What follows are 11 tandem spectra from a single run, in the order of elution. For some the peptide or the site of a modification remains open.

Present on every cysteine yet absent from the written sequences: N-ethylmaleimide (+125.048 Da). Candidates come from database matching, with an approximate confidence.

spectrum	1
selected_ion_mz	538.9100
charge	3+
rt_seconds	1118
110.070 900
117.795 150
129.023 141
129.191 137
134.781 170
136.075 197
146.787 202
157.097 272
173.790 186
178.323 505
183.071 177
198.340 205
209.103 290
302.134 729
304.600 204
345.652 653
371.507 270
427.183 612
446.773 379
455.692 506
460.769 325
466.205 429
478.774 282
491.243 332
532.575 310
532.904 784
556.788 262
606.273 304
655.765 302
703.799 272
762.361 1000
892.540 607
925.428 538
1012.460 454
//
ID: no reliable match

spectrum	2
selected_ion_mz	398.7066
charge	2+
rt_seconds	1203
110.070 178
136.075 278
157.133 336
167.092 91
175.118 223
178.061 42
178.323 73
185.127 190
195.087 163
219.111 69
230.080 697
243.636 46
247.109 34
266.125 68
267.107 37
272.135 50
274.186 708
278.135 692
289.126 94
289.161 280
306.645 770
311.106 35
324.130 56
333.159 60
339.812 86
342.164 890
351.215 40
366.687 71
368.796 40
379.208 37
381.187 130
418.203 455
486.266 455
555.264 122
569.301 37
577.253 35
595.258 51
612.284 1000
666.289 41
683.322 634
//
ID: LAGHENR
Match confidence: confident, 99%
Not ruled out: nothing close
Molecular formula: C32H53N13O11; Monoisotopic mass: 795.3987 Da; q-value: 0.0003; Peptide ends: one end was not made by the enzyme; Order not shown by the fragments: none
Marked peaks: y5 (612.284); y6^2+ (342.164); y5^2+ (306.645); y4^2+ (278.135); y6 (683.322); y3 (418.203); a2 (157.133); y2 (289.161); y1 (175.118); b2 (185.127); imm. H (110.070); internal-GH (195.087); y4 (555.264); internal-GH-CO (167.092); internal-AGH (266.125); y6-H2O^2+ (333.159); internal-GHE (324.130); y5-NH3 (595.258); y2-NH3 (272.135); y6-NH3 (666.289); a4 (351.215); internal-HE (267.107); b4 (379.208)

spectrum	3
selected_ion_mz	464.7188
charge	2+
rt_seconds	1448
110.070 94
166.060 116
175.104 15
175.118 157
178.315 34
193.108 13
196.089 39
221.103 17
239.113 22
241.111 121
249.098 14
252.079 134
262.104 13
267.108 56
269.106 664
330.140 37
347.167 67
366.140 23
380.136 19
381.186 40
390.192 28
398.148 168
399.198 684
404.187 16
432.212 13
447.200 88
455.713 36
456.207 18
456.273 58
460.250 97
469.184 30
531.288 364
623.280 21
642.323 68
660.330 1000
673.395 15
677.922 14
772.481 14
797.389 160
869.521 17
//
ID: MHEAIGDR
Match confidence: confident, 99%
Not ruled out: nothing close
Molecular formula: C37H61N13O13S; Monoisotopic mass: 927.4233 Da; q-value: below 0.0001; Peptide ends: one end was not made by the enzyme; Order not shown by the fragments: G6-D7
Marked peaks: y6 (660.330); y7^2+ (399.198); b2 (269.106); y5 (531.288); b3 (398.148); y7 (797.389); y1 (175.118); a2 (241.111); y4 (460.250); imm. H (110.070); y6-H2O (642.323); y3 (347.167); internal-HE (267.108); y3-NH3 (330.140); prec-H2O^2+ (455.713); b4 (469.184); y7-H2O^2+ (390.192); internal-HE-CO (239.113); b3-H2O (380.136); prec-NH3^2+ (456.207); internal-HE-H2O (249.098)

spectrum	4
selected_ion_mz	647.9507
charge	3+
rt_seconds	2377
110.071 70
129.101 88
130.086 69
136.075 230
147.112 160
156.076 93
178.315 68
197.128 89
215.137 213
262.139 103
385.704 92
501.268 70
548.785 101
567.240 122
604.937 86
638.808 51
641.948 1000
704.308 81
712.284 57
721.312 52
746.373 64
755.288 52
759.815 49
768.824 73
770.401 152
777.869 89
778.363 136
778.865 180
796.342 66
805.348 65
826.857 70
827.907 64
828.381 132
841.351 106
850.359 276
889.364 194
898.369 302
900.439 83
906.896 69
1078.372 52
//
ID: ELYESTGEGPAPATPAADK plus a calcium ion in place of two protons (+37.947 Da), site not determined
Match confidence: possible, 40%
Not ruled out: nothing close
Marked peaks: prec-H2O^3+ (641.948); y17^2+ (850.359); imm. Y (136.075); a2 (215.137); y1 (147.112); y8 (770.401); y17^3+ (567.240); y17-H2O^2+ (841.351); y2 (262.139); y8^2+ (385.704); y1-H2O (129.101); y18^3+ (604.937); y15^2+ (704.308); y16^2+ (768.824); y5 (501.268); y18^2+ (906.896); y1-NH3 (130.086); y16-H2O^2+ (759.815)

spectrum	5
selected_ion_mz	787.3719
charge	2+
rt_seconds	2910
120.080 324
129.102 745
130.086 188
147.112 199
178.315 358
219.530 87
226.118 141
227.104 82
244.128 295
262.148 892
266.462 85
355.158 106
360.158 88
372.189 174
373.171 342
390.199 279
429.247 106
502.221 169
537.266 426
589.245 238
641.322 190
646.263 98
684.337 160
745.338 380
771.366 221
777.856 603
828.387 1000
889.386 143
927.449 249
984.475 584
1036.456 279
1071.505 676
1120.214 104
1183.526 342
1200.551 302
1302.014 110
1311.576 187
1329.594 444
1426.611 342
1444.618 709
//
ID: KDEESGVGSFFQDK via the M+1 peak
Match confidence: probable, 90%
Not ruled out: nothing close
Molecular formula: C68H101N17O26; Monoisotopic mass: 1571.7104 Da; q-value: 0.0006; Order not shown by the fragments: none
Marked peaks: y7 (828.387); y1-H2O (129.102); y13 (1444.618); y10 (1071.505); prec-H2O^2+ (777.856); y9 (984.475); y12 (1329.594); y4 (537.266); b7 (745.338); b3 (373.171); b11 (1183.526); b13 (1426.611); imm. F (120.080); y11 (1200.551); b2 (244.128); b10 (1036.456); y3 (390.199); y8 (927.449); b5 (589.245); y6 (771.366); y1 (147.112); y1-NH3 (130.086); b12 (1311.576); y3-H2O (372.189); y5 (684.337); b9 (889.386); b2-H2O (226.118); b3-H2O (355.158); b6 (646.263); b2-NH3 (227.104)

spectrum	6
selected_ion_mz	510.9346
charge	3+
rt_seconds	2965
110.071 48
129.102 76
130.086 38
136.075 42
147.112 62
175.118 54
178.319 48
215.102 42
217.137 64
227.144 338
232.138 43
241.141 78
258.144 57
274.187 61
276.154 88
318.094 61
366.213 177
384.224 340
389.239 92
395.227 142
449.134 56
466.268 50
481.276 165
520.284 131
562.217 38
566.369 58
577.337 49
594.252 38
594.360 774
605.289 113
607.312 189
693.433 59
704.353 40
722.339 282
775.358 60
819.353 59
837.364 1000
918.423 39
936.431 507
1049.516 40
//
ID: KAPSPLVDDSMLEK via the M+1 peak
Match confidence: confident, 99%
Not ruled out: nothing close
Molecular formula: C66H112N16O23S; Monoisotopic mass: 1528.7807 Da; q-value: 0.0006; Order not shown by the fragments: K1-S4
Marked peaks: y7 (837.364); b6 (594.360); y8 (936.431); b4 (384.224); y6 (722.339); y5 (607.312); b4-H2O (366.213); b5 (481.276); internal-PSPL (395.227); y4 (520.284); y3 (389.239); y2 (276.154); b5^2+ (241.141); y1-H2O (129.102); y1 (147.112); internal-DDS (318.094); y7-H2O (819.353); b7 (693.433); a6 (566.369); y2-H2O (258.144); internal-DDSM (449.134); b6-NH3 (577.337); b5-H2O^2+ (232.138); internal-VD (215.102); y9 (1049.516); y8-H2O (918.423); y1-NH3 (130.086)

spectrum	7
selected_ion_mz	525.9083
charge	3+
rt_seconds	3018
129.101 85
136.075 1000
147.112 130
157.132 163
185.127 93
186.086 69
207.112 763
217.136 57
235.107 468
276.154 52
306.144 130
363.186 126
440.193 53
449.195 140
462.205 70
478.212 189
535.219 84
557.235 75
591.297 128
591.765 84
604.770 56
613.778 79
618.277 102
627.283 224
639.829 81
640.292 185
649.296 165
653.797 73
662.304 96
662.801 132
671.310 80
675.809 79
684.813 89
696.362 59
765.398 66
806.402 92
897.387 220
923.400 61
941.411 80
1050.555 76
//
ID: YAALTDPTQLDSEK plus an aluminium ion in place of three protons (+23.958 Da), site not determined
Match confidence: probable, 90%
Not ruled out: nothing close
Marked peaks: imm. Y (136.075); a2 (207.112); b2 (235.107); y4 (478.212); internal-AL-CO (157.132); y12-H2O^2+ 13C (662.801); b3 (306.144); y1 (147.112); y5 (591.297); y3 (363.186); y12-H2O^2+ (662.304); internal-AL (185.127); y1-H2O (129.101); y12^2+ (671.310); y2 (276.154)

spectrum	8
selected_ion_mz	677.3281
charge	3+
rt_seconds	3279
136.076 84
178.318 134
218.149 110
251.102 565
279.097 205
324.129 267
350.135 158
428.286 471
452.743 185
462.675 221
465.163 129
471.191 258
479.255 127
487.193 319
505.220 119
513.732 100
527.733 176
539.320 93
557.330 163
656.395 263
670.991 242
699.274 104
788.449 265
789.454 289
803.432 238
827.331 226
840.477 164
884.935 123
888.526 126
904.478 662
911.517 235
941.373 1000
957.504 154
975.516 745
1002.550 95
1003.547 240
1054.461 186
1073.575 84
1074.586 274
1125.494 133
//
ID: DAHYPDQNIATM(ox)VEPLAK via the M+1 peak
Match confidence: confident, 99%
Not ruled out: nothing close
Molecular formula: C88H137N23O30S; Monoisotopic mass: 2027.9622 Da; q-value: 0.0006; Order not shown by the fragments: D1-H3, P5-D6, P15-L16, A17-K18
Marked peaks: b8 (941.373); y9 (975.516); y8 (904.478); y4 (428.286); b4 (487.193); b3 (324.129); y6 (656.395); b8^2+ (471.191); prec-H2O^3+ (670.991); y7 (803.432); y9-CH4SO (911.517); b7 (827.331); b8-NH3^2+ (462.675); b9 (1054.461); y8^2+ (452.743); b9^2+ (527.733); y8-CH4SO (840.477); y5 (557.330); y9-H2O (957.504); b10 (1125.494); y9-H2O^2+ (479.255); y2 (218.149); b6 (699.274); y5-H2O (539.320); imm. Y (136.076)

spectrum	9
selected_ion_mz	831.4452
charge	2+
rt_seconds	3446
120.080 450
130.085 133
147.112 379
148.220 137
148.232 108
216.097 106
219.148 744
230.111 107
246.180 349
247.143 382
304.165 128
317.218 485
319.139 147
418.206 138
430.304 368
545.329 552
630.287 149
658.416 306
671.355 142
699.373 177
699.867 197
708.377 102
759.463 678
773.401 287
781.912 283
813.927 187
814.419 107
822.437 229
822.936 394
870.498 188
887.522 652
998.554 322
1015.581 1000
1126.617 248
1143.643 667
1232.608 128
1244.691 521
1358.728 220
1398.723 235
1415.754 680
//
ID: VFGNTQQQTIDLAVK
Match confidence: confident, 99%
Not ruled out: nothing close
Molecular formula: C73H120N20O24; Monoisotopic mass: 1660.8784 Da; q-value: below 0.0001; Peptide ends: one end was not made by the enzyme; Order not shown by the fragments: none
Marked peaks: y9 (1015.581); a2 (219.148); y13 (1415.754); y7 (759.463); y10 (1143.643); y8 (887.522); y5 (545.329); y11 (1244.691); y3 (317.218); imm. F (120.080); prec-NH3^2+ (822.936); b2 (247.143); y1 (147.112); y4 (430.304); y2 (246.180); y9-NH3 (998.554); y6 (658.416); y14-NH3^2+ (773.401); y14^2+ (781.912); y10-NH3 (1126.617); b13-H2O (1398.723); prec-H2O^2+ (822.437); y12 (1358.728); y13-NH3^2+ (699.867); y8-NH3 (870.498); y13-H2O^2+ (699.373); b6-NH3 (630.287); internal-FGN (319.139); y12-NH3^2+ (671.355); b4 (418.206); y1-NH3 (130.085); b3 (304.165); b11 (1232.608); internal-TQ (230.111); internal-NT (216.097); y13^2+ (708.377)

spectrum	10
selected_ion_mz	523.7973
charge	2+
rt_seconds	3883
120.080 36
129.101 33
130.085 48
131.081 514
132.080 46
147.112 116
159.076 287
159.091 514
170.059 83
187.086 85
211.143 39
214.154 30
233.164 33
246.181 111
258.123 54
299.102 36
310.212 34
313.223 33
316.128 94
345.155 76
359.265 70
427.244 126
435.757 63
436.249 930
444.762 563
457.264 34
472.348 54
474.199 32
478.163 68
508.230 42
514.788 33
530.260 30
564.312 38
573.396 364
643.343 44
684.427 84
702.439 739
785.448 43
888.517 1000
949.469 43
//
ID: SAWETLIVK
Match confidence: confident, 99%
Not ruled out: nothing close
Molecular formula: C49H79N11O14; Monoisotopic mass: 1045.5808 Da; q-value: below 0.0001; Peptide ends: one end was not made by the enzyme; Order not shown by the fragments: S1-A2
Marked peaks: y7 (888.517); y7-NH3^2+ (436.249); y6 (702.439); y7^2+ (444.762); a2 (131.081); imm. W (159.091); y5 (573.396); b2 (159.076); y1 (147.112); y2 (246.181); internal-WE (316.128); y6-H2O (684.427); b3 (345.155); y3 (359.265); y7-H2O^2+ (435.757); y4 (472.348); internal-AW (258.123); y1-NH3 (130.085); internal-ETLI (457.264); prec-H2O^2+ (514.788); y1-H2O (129.101); b4 (474.199); internal-WETL (530.260)

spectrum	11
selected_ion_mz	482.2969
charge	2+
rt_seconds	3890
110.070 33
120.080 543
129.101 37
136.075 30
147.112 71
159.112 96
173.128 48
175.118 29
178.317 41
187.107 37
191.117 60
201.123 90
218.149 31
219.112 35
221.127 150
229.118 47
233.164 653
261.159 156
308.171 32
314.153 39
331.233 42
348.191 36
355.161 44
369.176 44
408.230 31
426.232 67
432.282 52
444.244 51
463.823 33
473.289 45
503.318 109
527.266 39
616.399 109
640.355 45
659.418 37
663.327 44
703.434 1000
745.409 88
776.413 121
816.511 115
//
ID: FLSIATAIK
Match confidence: confident, 98%
Not ruled out: nothing close
Molecular formula: C46H78N10O12; Monoisotopic mass: 962.5801 Da; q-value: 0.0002; Peptide ends: one end was not made by the enzyme; Order not shown by the fragments: A7-I8
Marked peaks: y7 (703.434); a2 (233.164); imm. F (120.080); b2 (261.159); y8 (816.511); y6 (616.399); y5 (503.318); internal-LS (201.123); y1 (147.112); y4 (432.282); internal-LS-CO (173.128); prec-H2O^2+ (473.289); y3 (331.233); y1-H2O (129.101); b3 (348.191)

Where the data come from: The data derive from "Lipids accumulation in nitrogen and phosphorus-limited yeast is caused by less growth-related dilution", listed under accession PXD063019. The study covers Yarrowia lipolytica and Rhodotorula toruloides. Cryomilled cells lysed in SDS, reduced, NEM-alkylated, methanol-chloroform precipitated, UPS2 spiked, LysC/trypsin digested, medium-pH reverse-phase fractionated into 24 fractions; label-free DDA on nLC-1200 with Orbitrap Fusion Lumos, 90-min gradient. Conditions of this sample: strain: IFO0880; material: cells; method: label-free data-dependent acquisition, Orbitrap Fusion Lumos. Digested with trypsin. Precursors were fragmented using HCD.